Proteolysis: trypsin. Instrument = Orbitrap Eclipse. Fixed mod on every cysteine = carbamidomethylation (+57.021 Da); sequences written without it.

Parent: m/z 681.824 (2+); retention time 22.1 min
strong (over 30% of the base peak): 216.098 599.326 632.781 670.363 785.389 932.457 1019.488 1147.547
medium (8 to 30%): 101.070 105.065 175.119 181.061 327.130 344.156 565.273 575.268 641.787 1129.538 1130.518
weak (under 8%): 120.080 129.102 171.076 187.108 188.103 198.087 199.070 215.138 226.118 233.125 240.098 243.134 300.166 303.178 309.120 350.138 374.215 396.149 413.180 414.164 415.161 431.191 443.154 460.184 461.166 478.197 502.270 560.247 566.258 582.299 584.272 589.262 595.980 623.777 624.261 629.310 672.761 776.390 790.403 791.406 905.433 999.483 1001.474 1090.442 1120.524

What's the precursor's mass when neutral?
It comes to 1361.633 Da, via (m/z − 1.00728) × 2.

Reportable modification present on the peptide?
The answer is no.

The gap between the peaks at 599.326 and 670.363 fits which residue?
A gap of 71.037 fits alanine (A), residue mass 71.037.

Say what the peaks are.
175.119	y1
303.178	y2
374.215	y3
502.270	y5
599.326	y6
300.166	y6 2+
670.363	y7
785.389	y8
932.457	y9
1019.488	y10
1147.547	y11
216.098	b2
344.156	b3
431.191	b4
582.299	y6-NH3
1001.474	y10-H2O
1129.538	y11-H2O
1130.518	y11-NH3
565.273	y11-H2O 2+
198.087	b2-H2O
199.070	b2-NH3
327.130	b3-NH3
413.180	b4-H2O
414.164	b4-NH3
560.247	b5-H2O
188.103	a2
226.118	internal APG
478.197	internal QSFD
101.070	immonium Q
120.080	immonium F

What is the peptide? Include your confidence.
1) SQQSFDAPGAAQR [0.99]

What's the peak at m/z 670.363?
The ion at m/z 670.363 is y7, corresponding to the last 7 residues (APGAAQR), charge 1+.

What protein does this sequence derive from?
U1-type domain-containing protein (TGME49_275310, S8G468), residues 437 to 449.